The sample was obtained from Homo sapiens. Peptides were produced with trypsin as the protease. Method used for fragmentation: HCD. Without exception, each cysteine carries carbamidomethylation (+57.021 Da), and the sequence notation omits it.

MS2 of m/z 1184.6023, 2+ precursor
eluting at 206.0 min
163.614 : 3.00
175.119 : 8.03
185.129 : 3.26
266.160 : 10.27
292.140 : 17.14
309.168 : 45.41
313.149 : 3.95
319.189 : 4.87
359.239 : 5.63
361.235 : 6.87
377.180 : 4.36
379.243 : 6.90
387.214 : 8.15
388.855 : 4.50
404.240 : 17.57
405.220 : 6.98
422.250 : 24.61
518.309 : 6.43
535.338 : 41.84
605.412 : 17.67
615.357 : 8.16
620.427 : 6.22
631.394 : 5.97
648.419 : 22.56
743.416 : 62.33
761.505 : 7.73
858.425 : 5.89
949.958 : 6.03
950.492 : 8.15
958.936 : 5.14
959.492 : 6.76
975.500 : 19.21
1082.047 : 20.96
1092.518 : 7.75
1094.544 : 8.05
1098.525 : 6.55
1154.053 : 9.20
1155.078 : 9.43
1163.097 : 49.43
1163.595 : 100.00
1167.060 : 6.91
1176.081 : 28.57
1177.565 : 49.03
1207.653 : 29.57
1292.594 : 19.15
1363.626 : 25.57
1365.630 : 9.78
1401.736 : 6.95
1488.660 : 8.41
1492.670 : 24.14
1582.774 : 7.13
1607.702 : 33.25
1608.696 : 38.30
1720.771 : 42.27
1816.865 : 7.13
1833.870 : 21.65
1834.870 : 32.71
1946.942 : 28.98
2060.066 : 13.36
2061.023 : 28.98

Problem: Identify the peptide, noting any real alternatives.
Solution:
  [Carbamyl]-HKIIILDEADSMTDGAQQALR (99%)

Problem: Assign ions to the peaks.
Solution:
- 175.119: y1+
- 359.239: y3+
- 615.357: y5+
- 743.416: y7+
- 959.492: y9+
- 1177.565: y11+
- 1292.594: y12+
- 1363.626: y13+
- 1492.670: y14+
- 1607.702: y15+
- 1720.771: y16+
- 1833.870: y17+
- 1946.942: y18+
- 309.168: b2+
- 422.250: b3+
- 535.338: b4+
- 648.419: b5+
- 761.505: b6+
- 292.140: b2-NH3+
- 404.240: b3-H2O+
- 405.220: b3-NH3+
- 518.309: b4-NH3+
- 631.394: b5-NH3+
- 620.427: a5+
- 1176.081: parent-NH3++
- 185.129: internal-AL
- 1608.696: y15+ 13C
- 1834.870: y17+ 13C

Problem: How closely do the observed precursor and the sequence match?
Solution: The calculated m/z is 1184.5999, so the error is +2.0 ppm.

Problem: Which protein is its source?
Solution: Replication factor C subunit 2 (RFC2, P35250), residues 135 to 155.

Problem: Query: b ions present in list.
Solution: b2, b3, b4, b5 and b6.